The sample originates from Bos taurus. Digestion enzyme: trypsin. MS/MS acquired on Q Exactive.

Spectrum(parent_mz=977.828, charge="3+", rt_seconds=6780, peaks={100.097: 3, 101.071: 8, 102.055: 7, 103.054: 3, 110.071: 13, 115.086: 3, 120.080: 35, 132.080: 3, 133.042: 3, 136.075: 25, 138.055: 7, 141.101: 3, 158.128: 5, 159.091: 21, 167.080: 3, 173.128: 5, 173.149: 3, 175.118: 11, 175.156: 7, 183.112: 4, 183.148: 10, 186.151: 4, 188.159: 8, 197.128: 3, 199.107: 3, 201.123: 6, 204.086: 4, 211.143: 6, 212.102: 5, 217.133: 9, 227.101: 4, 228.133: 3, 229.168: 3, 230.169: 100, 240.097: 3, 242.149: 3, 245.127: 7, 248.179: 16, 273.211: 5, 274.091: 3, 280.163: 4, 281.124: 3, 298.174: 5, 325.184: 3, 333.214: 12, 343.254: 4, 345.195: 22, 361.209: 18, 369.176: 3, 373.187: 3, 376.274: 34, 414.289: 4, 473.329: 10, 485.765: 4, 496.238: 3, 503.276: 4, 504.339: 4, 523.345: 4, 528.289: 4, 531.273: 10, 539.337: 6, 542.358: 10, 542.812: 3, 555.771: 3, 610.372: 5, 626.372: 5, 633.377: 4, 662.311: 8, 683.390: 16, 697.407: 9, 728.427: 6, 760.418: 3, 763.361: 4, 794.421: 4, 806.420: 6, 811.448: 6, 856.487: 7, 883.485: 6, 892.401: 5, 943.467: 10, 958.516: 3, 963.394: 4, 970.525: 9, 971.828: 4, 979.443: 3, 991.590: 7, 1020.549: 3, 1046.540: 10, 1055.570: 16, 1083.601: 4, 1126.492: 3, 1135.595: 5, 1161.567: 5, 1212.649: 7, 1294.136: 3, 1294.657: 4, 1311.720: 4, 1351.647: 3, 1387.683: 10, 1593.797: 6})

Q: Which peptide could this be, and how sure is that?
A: (+229.16)-DWMTESFSSLK(+229.16)DYWSSFK(+229.16) [90%]

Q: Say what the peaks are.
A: 102.055 -> E immonium; 120.080 -> F immonium; 136.075 -> Y immonium; 159.091 -> W immonium; 230.169 -> whole tag; 345.195 -> b(1)+; 376.274 -> y(1)+; 503.276 -> a(2)+; 523.345 -> y(2)+; 531.273 -> b(2)+; 610.372 -> y(3)+; 662.311 -> b(3)+; 697.407 -> y(4)+; 763.361 -> b(4)+; 883.485 -> y(5)+; 892.401 -> b(5)+; 943.467 -> b(12)++; 971.828 -> precursor-H2O+++; 979.443 -> b(6)+; 1020.549 -> y(13)++; 1046.540 -> y(6)+; 1126.492 -> b(7)+; 1135.595 -> y(15)++; 1161.567 -> y(7)+; 1294.136 -> y(17)++

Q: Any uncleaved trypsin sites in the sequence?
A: Yes: after K11 (1 in all).

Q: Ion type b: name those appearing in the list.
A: b1, b2, b3, b4, b5, b6, b7 and b12.

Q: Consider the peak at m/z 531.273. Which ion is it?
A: The ion observed at m/z 531.273 is b(2)+. It represents the first 2 residues (DW), charge 1+.

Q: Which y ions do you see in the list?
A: y1, y2, y3, y4, y5, y6, y7, y13, y15 and y17.